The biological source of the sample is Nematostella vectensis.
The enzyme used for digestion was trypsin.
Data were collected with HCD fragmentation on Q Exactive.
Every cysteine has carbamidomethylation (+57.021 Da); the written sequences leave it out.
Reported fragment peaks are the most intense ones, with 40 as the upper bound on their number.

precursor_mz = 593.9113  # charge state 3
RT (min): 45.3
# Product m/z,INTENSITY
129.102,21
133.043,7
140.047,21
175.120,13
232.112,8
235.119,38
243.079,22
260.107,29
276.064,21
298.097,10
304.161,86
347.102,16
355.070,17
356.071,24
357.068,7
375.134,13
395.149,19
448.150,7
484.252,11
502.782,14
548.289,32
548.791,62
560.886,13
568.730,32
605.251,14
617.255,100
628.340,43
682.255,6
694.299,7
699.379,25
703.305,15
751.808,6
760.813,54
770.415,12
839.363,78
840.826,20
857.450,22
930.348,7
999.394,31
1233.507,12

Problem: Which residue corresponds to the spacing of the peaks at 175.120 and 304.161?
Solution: The two peaks differ by 129.041; this matches glutamate (E), residue mass 129.043.

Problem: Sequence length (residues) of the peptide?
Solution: It has 15 residues.

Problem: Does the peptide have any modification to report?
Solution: No, none.

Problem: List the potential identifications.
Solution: VCDATPHCPHGEDER - 99%

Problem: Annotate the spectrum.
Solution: 175.120 y(1), 304.161 y(2), 605.251 y(5), 839.363 y(7), 999.394 y(8), 568.730 y(9)++, 1233.507 y(10), 617.255 y(10)++, 703.305 y(12)++, 760.813 y(13)++, 840.826 y(14)++, 560.886 y(14)+++, 260.107 b(2), 375.134 b(3), 694.299 y(12)-H2O++, 751.808 y(13)-H2O++, 232.112 a(2), 235.119 PH internal, 276.064 CD internal, 298.097 HC internal, 347.102 CDA internal, 395.149 PHC internal, 448.150 CDAT internal, 133.043 imm C(cam)